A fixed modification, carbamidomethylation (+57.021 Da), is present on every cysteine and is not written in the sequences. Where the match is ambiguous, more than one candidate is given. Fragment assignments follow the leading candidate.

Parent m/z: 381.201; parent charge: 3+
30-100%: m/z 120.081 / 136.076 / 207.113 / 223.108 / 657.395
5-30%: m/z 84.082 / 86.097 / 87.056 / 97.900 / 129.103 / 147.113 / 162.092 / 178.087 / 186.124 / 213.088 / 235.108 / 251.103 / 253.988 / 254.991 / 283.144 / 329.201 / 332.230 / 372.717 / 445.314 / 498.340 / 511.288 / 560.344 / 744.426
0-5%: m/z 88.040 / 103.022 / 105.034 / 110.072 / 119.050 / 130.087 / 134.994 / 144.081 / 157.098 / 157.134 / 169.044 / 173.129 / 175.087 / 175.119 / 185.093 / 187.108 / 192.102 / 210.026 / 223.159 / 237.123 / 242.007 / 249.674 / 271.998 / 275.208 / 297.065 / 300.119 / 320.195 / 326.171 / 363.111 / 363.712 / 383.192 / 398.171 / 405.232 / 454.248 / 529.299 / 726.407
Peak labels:
mz,ion
147.113,y1 +K
275.208,y2 +K
332.230,y3 +G
445.314,y4 +I
223.159,y4(2+)
560.344,y5 +D
657.395,y6 +P
329.201,y6(2+)
744.426,y7 +S
372.717,y7(2+)
454.248,y8(2+) +Y
235.108,b2 +SF
398.171,b3 +Y
129.103,y1-H2O
130.087,y1-NH3
320.195,y6-H2O(2+)
363.712,y7-H2O(2+)
207.113,a2
157.098,internal SP-CO
185.093,internal SP
186.124,internal GK
213.088,internal PD
223.108,internal YS-CO
251.103,internal YS
300.119,internal SPD
326.171,internal PDI
383.192,internal PDIG
511.288,internal PDIGK
84.082,immonium K-NH3
86.097,immonium L/I
88.040,immonium D
120.081,immonium F
136.076,immonium Y
Best hit: SFYSPDIGKK, 99%
Calculated monoisotopic mass: 1140.5815 Da
Intensity explained: 81%
Bonds covered: 8 of 9
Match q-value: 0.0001
Residues whose order the peaks leave open: S1-F2

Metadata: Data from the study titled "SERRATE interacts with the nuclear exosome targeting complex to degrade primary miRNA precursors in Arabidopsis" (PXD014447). The sample material stems from Arabidopsis thaliana. Digestion was done with trypsin. The experiment used Q Exactive as its mass spectrometer.